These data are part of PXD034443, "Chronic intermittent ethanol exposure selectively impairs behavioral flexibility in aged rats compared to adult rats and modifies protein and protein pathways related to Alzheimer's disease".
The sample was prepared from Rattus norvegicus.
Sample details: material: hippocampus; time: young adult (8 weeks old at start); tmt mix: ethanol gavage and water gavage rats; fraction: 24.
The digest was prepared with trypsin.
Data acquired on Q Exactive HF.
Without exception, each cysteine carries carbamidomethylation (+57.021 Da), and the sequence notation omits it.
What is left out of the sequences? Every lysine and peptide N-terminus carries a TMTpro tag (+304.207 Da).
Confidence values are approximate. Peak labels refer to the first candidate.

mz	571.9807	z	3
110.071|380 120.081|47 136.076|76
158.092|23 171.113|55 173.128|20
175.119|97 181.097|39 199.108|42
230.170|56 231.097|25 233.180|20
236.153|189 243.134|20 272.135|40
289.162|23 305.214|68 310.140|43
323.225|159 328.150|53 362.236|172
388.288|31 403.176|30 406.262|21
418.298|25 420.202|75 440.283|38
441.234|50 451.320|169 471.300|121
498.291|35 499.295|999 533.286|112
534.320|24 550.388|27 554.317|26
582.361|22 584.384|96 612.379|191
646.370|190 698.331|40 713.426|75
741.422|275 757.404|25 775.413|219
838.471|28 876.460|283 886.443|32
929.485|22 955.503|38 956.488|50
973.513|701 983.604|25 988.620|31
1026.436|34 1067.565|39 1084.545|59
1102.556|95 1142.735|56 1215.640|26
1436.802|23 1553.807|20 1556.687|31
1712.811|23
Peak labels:
mz,ion
175.119,y1 +R
289.162,y2 +N
420.202,y3 +M
533.286,y4 +L
646.370,y5 +L
775.413,y6 +E
876.460,y7 +T
973.513,y8 +P
1102.556,y9 +E
1215.640,y10 +L
362.236,b1 +G
499.295,b2 +H
612.379,b3 +L
741.422,b4 +E
838.471,b5 +P
158.092,y1-17
272.135,y2-17
403.176,y3-17
757.404,y6-18
955.503,y8-18
956.488,y8-17
1084.545,y9-18
471.300,a2
584.384,a3
713.426,a4
171.113,int. PT-28
181.097,int. PT-18
199.108,int. PT
231.097,int. TE
243.134,int. LE
310.140,int. EPT-18
328.150,int. EPT
441.234,int. LEPT
554.317,int. PTELL
110.071,imm(H)
305.214,whole tag
Interpretation: GHLEPTELLMNR
Confidence in the match: 99%
Mass error: -0.1 ppm
Cleavages seen: 11 of 11
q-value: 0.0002
Residues whose order the peaks leave open: none